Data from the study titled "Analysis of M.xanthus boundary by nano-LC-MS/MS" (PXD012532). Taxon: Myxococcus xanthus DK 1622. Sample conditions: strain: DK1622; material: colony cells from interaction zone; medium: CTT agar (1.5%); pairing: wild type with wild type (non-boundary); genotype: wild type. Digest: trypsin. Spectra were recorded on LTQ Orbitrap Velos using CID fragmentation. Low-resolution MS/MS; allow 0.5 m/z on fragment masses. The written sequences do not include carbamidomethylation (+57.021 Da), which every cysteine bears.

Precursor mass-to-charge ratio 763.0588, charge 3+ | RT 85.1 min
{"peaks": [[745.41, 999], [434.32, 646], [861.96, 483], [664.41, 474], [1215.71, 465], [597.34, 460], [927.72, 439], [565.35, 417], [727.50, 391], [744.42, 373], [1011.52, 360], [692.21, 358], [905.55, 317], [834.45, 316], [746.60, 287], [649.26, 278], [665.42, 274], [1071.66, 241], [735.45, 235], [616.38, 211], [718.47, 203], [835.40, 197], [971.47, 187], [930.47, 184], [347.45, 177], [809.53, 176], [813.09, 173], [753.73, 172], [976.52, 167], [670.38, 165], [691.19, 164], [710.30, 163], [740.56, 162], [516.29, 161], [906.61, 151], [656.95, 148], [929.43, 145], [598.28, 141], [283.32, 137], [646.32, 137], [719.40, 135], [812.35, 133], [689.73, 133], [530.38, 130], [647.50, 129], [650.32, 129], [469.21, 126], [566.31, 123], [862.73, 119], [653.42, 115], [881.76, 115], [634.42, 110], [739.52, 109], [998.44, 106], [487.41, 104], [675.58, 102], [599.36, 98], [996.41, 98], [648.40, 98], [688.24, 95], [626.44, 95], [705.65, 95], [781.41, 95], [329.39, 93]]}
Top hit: GVVTAGNASPLTDGAAAAVVMSEAK
Conf.: 90%
Alternatives: none close
Theoretical neutral mass: 2286.1526 Da
Mass error: +0.9 ppm
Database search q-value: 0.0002
Source protein: acetyl-CoA C-acyltransferase (MXAN_5135, Q1D234)
Residues: 245-269
Species: Myxococcus xanthus
Stretches of unproven order: G1-A5, G6-A8, S9-A15, A18-V19, S22-K25
Matched peaks: {"434.32": "y4", "861.96": "b20^2", "664.41": "y6", "927.72": "b21^2", "565.35": "y5", "727.50": "b17^2", "692.21": "b16^2", "905.55": "y9", "834.45": "y8", "718.47": "b17-H2O^2", "835.40": "y8 isotope", "930.47": "y20^2", "809.53": "y17^2", "976.52": "y10", "670.38": "b8", "906.61": "y9 isotope", "283.32": "y5^2", "566.31": "y5 isotope", "653.42": "b8-NH3"}